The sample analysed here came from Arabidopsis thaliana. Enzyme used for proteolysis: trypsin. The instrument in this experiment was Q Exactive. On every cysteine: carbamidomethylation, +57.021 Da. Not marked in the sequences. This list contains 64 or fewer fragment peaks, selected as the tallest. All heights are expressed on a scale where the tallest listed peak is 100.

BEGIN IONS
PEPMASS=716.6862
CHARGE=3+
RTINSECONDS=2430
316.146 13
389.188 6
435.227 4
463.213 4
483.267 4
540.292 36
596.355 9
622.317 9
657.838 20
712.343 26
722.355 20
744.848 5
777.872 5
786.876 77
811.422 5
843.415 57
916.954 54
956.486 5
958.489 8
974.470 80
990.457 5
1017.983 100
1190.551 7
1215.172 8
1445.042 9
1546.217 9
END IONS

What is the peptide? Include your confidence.
LSDFLEEAREFVGDGGGPPR
Match probability: 0.99

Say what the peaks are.
- y19++, 1017.98
- y18++, 974.47
- y15++, 786.88
- y16++, 843.42
- y17++, 916.95
- y6+, 540.29
- y8+, 712.34
- y13++, 657.84
- y14++, 722.36
- b3+, 316.15
- y12++, 622.32
- y10+, 958.49
- b10+, 1190.55
- y15-H2O++, 777.87
- y5+, 483.27
- b4+, 463.21
- a4+, 435.23

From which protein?
Phytyl ester synthase 2, chloroplastic (PES2, Q9LW26), residues 87 to 106 (shared; other genes: 4).